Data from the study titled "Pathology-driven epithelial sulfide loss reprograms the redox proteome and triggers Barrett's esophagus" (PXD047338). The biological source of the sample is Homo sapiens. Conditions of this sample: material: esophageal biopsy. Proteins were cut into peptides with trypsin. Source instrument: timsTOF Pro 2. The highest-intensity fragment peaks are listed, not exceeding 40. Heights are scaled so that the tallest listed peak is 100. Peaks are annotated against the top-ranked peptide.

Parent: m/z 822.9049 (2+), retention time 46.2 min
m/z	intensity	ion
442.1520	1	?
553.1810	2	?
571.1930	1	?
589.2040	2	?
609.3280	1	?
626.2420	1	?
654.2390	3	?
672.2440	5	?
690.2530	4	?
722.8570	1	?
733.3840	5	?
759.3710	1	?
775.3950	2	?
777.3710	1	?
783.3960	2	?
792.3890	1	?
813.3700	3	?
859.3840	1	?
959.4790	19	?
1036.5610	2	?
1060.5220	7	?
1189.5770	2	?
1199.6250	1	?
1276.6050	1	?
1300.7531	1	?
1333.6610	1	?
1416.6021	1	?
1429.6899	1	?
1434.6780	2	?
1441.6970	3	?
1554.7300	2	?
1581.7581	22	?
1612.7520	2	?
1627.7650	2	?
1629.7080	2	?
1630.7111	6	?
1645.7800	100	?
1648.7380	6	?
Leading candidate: no confident match
Precursor neutral mass: 1643.795 Da